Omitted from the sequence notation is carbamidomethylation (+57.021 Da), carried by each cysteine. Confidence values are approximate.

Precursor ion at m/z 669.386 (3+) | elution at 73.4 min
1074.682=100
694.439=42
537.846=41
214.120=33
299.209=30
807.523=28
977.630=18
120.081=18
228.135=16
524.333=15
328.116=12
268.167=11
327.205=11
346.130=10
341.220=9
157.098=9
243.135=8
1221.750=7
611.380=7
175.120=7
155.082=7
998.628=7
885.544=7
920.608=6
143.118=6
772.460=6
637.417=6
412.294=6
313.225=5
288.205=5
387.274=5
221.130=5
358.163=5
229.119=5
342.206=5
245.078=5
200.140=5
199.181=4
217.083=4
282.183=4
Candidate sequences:
- VGGLLEDTFPGLLGLHVLR (almost certain, 99%)
Elemental formula: C93H152N24O25 | Matched intensity: 84% | Backbone bonds with an ion: 14 of 18 | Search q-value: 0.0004 | Source protein: Insulin-like growth factor-binding protein complex acid labile subunit (IGFALS, A0A6J2ELT7) | Protein positions: 328-346 | Precursor neutral mass: 2005.136 Da
Peak annotations: 120.081 [imm F] | 155.082 [internal-PG] | 157.098 [b2] | 175.120 [y1] | 214.120 [b3] | 217.083 [internal-DT] | 228.135 [internal-GGL] | 243.135 [internal-LE] | 245.078 [internal-ED] | 268.167 [internal-PGL] | 288.205 [y2] | 299.209 [a4] | 327.205 [b4] | 341.220 [internal-GGLL] | 358.163 [internal-LED] | 387.274 [y3] | 524.333 [y4] | 537.846 [y10++] | 611.380 [y11++] | 637.417 [y5] | 694.439 [y6] | 807.523 [y7] | 920.608 [y8] | 977.630 [y9] | 1074.682 [y10] | 1221.750 [y11]

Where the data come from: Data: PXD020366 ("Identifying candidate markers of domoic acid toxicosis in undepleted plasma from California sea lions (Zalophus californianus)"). The biological material was derived from Zalophus californianus. Experimental condition: material: plasma, undepleted. The protein sample was treated with trypsin for digestion. Data were collected on Orbitrap Fusion Lumos.